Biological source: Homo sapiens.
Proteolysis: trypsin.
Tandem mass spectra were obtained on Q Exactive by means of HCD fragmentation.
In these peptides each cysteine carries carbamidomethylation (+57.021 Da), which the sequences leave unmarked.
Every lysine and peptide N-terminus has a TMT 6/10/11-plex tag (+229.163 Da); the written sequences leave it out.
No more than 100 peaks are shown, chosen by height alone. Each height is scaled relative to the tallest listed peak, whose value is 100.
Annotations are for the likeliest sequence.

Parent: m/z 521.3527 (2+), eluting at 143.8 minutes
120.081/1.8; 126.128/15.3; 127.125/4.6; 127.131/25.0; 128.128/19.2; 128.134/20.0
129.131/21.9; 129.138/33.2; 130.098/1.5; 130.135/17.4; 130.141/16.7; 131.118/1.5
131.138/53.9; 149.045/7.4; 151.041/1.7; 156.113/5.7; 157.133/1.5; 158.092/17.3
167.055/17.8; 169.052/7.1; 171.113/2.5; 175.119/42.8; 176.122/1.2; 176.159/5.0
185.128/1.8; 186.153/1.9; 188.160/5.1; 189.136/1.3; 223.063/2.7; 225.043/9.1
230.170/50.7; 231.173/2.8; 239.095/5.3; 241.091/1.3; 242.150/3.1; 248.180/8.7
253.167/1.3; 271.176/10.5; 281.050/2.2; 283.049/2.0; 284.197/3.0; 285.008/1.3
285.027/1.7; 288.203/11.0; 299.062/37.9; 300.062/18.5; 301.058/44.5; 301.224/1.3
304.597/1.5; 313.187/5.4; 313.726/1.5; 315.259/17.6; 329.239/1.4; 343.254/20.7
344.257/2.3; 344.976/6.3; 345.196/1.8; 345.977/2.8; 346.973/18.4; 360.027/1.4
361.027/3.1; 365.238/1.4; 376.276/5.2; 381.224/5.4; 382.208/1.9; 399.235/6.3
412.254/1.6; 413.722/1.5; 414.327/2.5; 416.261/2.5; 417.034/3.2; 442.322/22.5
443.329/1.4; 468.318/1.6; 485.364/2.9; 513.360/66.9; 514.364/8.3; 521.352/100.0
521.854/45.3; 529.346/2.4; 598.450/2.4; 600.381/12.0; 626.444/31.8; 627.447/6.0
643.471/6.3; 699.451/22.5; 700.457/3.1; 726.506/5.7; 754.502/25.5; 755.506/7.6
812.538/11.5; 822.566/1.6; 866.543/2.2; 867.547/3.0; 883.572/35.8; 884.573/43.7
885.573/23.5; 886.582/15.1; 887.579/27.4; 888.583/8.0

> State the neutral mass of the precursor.
By the relation M = (m/z − 1.00728) × 2, M is 1040.691 Da.

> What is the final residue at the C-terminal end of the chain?
Arginine, i.e. R.

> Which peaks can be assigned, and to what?
175.12: y1 +R, 288.20: y2 +L, 416.26: y3 +Q, 529.35: y4 +L, 600.38: y5 +A, 699.45: y6 +V, 343.25: b1 +L, 442.32: b2 +V, 513.36: b3 +A, 626.44: b4 +L, 754.50: b5 +Q, 158.09: y1-NH3, 271.18: y2-NH3, 399.24: y3-NH3, 315.26: a1, 414.33: a2, 485.36: a3, 598.45: a4, 726.51: a5, 521.35: precursor++, 157.13: internal-AL-CO, 171.11: internal-VA, 185.13: internal-AL, 242.15: internal-LQ, 284.20: internal-VAL, 313.19: internal-ALQ, 412.25: internal-VALQ, 230.17: cleaved tag, 126.13: tag reporter, 127.13: tag reporter, 127.13: tag reporter, 128.13: tag reporter, 128.13: tag reporter, 129.13: tag reporter, 129.14: tag reporter, 130.14: tag reporter, 130.14: tag reporter, 131.14: tag reporter, 176.12: y1 isotope, 231.17: cleaved tag isotope, 344.26: b1 isotope, 443.33: b2 isotope, 514.36: b3 isotope, 521.85: precursor++ isotope, 627.45: b4 isotope, 700.46: y6 isotope, 755.51: b5 isotope

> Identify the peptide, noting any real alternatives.
- LVALQLR: near certain

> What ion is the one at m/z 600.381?
The signal at m/z 600.381 is annotated y5: the last 5 residues (ALQLR), charge 1+.

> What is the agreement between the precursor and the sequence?
The deviation from the calculated m/z of 521.3527 is -0.1 ppm.

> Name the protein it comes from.
Proteasome assembly chaperone 2 (PSMG2, Q969U7), residues 85 to 91.